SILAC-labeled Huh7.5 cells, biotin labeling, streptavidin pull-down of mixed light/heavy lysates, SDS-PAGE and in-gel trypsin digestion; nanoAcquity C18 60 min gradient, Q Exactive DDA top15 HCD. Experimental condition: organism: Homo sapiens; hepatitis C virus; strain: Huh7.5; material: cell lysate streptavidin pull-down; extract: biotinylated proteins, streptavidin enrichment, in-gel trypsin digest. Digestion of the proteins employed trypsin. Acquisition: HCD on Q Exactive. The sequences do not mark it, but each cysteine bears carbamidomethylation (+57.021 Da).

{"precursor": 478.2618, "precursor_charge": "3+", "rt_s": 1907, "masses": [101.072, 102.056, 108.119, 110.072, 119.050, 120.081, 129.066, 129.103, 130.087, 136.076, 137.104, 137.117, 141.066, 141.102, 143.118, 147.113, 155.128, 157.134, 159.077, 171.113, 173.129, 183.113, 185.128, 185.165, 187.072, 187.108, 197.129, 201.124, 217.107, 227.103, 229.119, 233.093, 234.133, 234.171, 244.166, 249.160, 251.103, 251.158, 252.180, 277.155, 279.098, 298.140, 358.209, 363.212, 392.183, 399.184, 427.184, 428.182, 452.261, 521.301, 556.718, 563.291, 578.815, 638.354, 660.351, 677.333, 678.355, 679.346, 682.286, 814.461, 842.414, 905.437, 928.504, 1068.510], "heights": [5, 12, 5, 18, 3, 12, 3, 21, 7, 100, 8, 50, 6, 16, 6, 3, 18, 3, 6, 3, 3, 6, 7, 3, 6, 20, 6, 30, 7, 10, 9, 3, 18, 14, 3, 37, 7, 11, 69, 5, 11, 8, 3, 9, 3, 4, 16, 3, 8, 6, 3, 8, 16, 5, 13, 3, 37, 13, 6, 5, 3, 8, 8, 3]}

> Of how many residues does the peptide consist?
12 residues in total.

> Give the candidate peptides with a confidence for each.
IYDLNK[+8.0142]PEAEPK[+8.0142]
Confidence: 99%

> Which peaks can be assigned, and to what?
102.056 = Imm-E | 136.076 = Imm-Y | 137.117 = y1-H2O | 155.128 = y1 | 201.124 = internal DL-CO | 227.103 = internal PE | 229.119 = internal DL | 234.171 = y2-H2O | 249.160 = a2 | 251.103 = internal YD-CO | 251.158 = internal NK[+8.0142] | 252.180 = y2 | 277.155 = b2 | 279.098 = internal YD | 298.140 = internal PEA | 363.212 = y3-H2O | 392.183 = b3 | 427.184 = internal PEAE | 452.261 = y4 | 521.301 = y9²⁺ | 563.291 = y5-H2O | 578.815 = y10²⁺ | 660.351 = y11²⁺ | 678.355 = y6 | 814.461 = y7 | 928.504 = y8

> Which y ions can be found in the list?
y1, y2, y4, y6, y7, y8, y9, y10 and y11.